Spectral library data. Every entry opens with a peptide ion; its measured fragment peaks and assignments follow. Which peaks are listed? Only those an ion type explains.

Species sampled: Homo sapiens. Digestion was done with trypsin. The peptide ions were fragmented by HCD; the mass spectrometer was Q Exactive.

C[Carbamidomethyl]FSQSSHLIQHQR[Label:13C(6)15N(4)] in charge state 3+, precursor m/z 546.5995
101.071	421	immonium Q
110.071	901	immonium H
120.081	398	immonium F
133.043	559	a_1
185.127	314	y_1
280.110	999	a_2
308.103	98	b_2
312.126	66	int. SSH
313.185	141	y_2
425.214	79	int. SSHL
450.241	241	y_3
471.267	164	y_7++
514.780	77	y_8++
558.300	171	y_9++
578.301	418	y_4
613.322	119	y_10-H2O++
613.815	122	y_10-NH3++
665.843	417	y_11++
691.385	515	y_5
739.375	67	y_12++
804.467	441	y_6
941.530	101	y_7
1115.598	139	y_9
Est. probability: 99%

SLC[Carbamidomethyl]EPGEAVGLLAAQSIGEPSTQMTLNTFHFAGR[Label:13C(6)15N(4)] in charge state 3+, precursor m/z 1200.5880
101.071	52	immonium Q
102.055	50	immonium E
133.043	999	immonium C(cam)
155.081	108	int. PG
173.128	726	a_2
185.127	138	y_1
187.071	105	int. GE
201.123	478	b_2
242.148	205	y_2
258.108	107	int. GEA
262.084	198	int. C[Carbamidomethyl]E-CO
272.069	68	int. C[Carbamidomethyl]E-H2O
284.123	366	int. EPG
284.195	76	int. GLL
290.079	625	int. C[Carbamidomethyl]E
313.185	286	y_3
333.157	50	a_3
343.143	46	b_3-H2O
355.160	464	int. PGEA
355.232	49	int. GLLA
361.153	513	b_3
387.131	67	int. C[Carbamidomethyl]EP
414.194	84	int. PSTQ
454.228	223	int. PGEAV
460.252	327	y_4
472.185	66	b_4-H2O
490.193	133	b_4
511.248	82	int. PGEAVG
597.310	288	y_5
744.379	139	y_6
773.308	72	b_7
844.354	79	b_8
845.435	157	y_7
850.910	51	y_15-NH3++
859.417	257	y_15++
925.411	29	b_9-H2O
943.421	81	b_9
952.442	74	y_17++
959.466	249	y_8
1008.980	47	y_18++
1072.552	134	y_9
1108.024	49	y_20-NH3++
1152.050	89	y_21++
1173.597	225	y_10
1187.554	65	y_22++
1304.631	204	y_11
1329.166	139	y_25++
1414.699	64	y_12-H2O
1415.679	47	y_12-NH3
1432.679	58	y_12
1433.682	60	y_12 isotope
1533.736	60	y_13
1547.250	73	y_30-NH3++
1555.749	143	y_30++
1620.752	50	y_14
1717.830	396	y_15
1903.883	129	y_17
1904.882	164	y_17 isotope
Est. probability: 99%

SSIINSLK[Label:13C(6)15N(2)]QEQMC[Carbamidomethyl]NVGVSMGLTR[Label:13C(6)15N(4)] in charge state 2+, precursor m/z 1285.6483
185.127	173	y_1
258.109	105	int. QE
270.144	719	b_3-H2O
286.172	123	y_2
288.155	460	b_3
297.155	145	int. INS-H2O
315.166	161	int. INS
401.239	173	b_4
456.277	341	y_4
584.298	118	b_6-H2O
674.348	729	y_6
830.438	999	y_8
928.445	126	y_16++
929.508	178	y_9
979.543	287	b_9
1142.060	130	y_20++
1203.574	148	y_11
1276.620	277	precursor-H2O++
1334.604	376	y_12
1462.663	440	y_13
1591.700	383	y_14
1719.752	518	y_15
Est. probability: 99%

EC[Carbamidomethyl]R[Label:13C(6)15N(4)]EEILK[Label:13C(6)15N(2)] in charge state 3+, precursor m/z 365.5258
102.055	516	a_1
133.042	25	immonium C(cam)
137.116	748	y_1-H2O
155.126	999	y_1
219.593	73	b_3-H2O++
250.200	31	y_2-H2O
268.210	399	y_2
272.069	73	b_2-H2O
284.114	23	b_4-H2O++
381.294	83	y_3
403.246	19	y_6++
407.187	54	int. R[Label:13C(6)15N(4)]EE-H2O
425.202	25	int. R[Label:13C(6)15N(4)]EE
438.177	355	b_3-H2O
456.191	25	b_3
492.325	25	y_4-H2O
538.286	23	int. R[Label:13C(6)15N(4)]EEI
567.219	250	b_4-H2O
585.227	156	b_4
696.263	164	b_5-H2O
Est. probability: 99%

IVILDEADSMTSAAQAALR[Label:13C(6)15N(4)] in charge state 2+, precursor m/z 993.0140
102.055	31	immonium E
185.127	183	y_1
185.164	361	a_2
199.180	137	int. IL-CO
201.123	35	int. LD-CO
213.159	999	b_2
227.175	89	int. IL
229.118	86	int. LD
245.077	51	int. DE
298.209	50	y_2
316.112	34	int. DEA
326.243	415	b_3
342.202	156	int. ILD
358.160	90	int. LDE
369.248	80	y_3
429.197	40	int. LDEA
431.140	28	int. DEAD
439.326	36	b_4
440.284	155	y_4
471.244	89	int. ILDE
568.340	121	y_5
639.377	142	y_6
710.410	120	y_7
797.444	212	y_8
898.496	361	y_9
1029.538	178	y_10
1116.568	329	y_11
1231.593	340	y_12
1302.623	228	y_13
1546.697	205	y_15
1659.760	93	y_16
Est. probability: 99%